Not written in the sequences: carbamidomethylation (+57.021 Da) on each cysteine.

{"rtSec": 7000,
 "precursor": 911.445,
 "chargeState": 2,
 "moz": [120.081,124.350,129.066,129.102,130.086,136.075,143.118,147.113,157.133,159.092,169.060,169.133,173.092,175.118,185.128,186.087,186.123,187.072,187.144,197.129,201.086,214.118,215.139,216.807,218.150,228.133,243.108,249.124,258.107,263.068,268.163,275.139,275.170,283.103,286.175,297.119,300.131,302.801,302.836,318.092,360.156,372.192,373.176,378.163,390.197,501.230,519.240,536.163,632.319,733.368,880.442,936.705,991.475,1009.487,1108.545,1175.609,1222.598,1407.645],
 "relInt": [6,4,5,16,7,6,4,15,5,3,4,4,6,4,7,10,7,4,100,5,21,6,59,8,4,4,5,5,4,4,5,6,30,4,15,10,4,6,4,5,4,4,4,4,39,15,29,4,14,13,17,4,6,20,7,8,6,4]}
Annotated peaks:
120.081 → immonium F
129.066 → int GA
129.102 → y1-H2O
130.086 → y1-NH3
147.113 → y1
157.133 → int LA-CO
169.060 → int EG-H2O
173.092 → int AE-CO
185.128 → int LA
186.087 → int GQ
186.123 → int NV-CO
187.072 → int EG
187.144 → a2
197.129 → b2-H2O
201.086 → int AE
214.118 → int NV
215.139 → b2
218.150 → y2
243.108 → int QN
249.124 → int FT
258.107 → int AEG
268.163 → b3-H2O
275.170 → y3
286.175 → b3
300.131 → int GQN
360.156 → int EFT-H2O
373.176 → y4-NH3
378.163 → int EFT
390.197 → y4
501.230 → y5-H2O
519.240 → y5
632.319 → y6
733.368 → y7
880.442 → y8
991.475 → y9-H2O
1009.487 → y9
1108.545 → y10
1222.598 → y11
Interpretation: TLAEGQNVEFTIEN(+0.98)GAK, probability 0.99
Theoretical neutral mass: 1820.8792 Da
Intensity explained: 84%
Cleavages seen: 13 of 16
Protein match: Cold shock-like protein (cspC, B4EYR1)
Location: 44-60
Observed mass: 1820.875 Da

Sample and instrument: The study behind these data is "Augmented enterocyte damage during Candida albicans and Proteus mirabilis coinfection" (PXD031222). The study's record names Candida albicans and Proteus mirabilis HI4320. Sample details: strain: HI4320; medium: KBM cell culture medium; treatment: none (unconditioned medium); time: 5 h. Protease used: trypsin. MS used: Q Exactive HF.